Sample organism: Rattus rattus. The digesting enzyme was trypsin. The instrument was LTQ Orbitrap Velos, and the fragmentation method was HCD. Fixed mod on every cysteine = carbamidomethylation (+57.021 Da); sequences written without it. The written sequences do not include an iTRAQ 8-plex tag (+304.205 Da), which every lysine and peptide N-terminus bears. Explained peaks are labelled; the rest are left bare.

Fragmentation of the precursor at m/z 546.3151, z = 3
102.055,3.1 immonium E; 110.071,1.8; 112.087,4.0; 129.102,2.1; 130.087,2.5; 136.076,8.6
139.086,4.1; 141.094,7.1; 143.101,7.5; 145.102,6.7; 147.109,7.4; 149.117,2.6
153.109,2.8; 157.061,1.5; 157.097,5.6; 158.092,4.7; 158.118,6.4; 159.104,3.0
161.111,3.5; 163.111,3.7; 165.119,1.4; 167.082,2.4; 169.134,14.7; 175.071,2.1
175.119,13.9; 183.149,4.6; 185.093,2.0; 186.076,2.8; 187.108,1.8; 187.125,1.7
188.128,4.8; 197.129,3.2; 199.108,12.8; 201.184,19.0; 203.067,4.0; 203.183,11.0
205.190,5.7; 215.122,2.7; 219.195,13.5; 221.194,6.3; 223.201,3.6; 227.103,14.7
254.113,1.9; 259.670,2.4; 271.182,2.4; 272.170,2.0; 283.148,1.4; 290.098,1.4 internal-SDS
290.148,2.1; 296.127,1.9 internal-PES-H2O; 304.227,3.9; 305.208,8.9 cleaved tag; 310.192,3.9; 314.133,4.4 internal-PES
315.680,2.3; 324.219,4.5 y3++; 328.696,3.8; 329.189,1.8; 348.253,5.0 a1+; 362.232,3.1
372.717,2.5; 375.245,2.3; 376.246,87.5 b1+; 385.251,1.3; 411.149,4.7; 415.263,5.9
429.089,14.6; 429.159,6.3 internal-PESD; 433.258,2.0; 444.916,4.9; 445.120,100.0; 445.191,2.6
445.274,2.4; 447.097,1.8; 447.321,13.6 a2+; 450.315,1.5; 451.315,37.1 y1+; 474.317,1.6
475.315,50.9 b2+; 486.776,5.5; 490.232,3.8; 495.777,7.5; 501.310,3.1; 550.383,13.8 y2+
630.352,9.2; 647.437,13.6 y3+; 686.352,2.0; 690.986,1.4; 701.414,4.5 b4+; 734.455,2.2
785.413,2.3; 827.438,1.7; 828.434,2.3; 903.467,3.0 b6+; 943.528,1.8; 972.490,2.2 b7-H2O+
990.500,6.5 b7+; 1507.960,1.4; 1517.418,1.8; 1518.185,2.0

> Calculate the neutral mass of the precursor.
1635.923 Da, which is the difference m/z − 1.00728 multiplied by 3.

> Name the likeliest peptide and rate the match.
- AVPESDSPVK (prob. 99%)

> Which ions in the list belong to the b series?
b1, b2, b4, b6 and b7.

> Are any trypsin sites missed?
None were missed.

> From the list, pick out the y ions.
y1, y2 and y3.